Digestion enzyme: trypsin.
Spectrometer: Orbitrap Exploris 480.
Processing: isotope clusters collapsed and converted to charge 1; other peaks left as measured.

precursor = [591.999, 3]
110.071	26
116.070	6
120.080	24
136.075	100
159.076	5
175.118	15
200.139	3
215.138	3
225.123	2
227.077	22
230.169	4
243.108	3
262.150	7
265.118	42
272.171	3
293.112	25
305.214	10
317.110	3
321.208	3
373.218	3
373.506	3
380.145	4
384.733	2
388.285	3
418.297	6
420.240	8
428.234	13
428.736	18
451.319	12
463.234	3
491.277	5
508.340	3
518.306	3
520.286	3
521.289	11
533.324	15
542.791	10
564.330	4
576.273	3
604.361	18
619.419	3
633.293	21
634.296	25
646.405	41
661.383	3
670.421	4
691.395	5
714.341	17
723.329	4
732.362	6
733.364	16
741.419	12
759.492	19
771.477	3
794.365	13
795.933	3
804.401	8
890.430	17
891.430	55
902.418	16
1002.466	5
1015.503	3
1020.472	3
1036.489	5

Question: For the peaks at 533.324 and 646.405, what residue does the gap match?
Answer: Difference 113.081, in line with leucine or isoleucine (L/I) (residue mass 113.084).

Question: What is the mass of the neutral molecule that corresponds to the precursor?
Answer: A neutral mass of 1772.975 Da follows from (m/z − 1.00728) × 3.

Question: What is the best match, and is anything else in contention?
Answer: (tmtpro)-DILIISTPEDTPR (confidence 0.90)

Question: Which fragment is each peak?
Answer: y1 at 175.118, y2 at 272.171, cleaved tag at 305.214, y3 at 373.218, b1 at 420.240, b2 at 533.324, b3 at 646.405, y6 at 714.341, b4 at 759.492, y8 at 902.418, y9 at 1015.503

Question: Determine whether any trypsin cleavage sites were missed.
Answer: No.

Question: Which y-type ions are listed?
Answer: y1, y2, y3, y6, y8 and y9.

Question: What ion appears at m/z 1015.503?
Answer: m/z 1015.503 is y9: the last 9 residues (ISTPEDTPR), charge 1+.

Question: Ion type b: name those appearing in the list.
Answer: b1, b2, b3 and b4.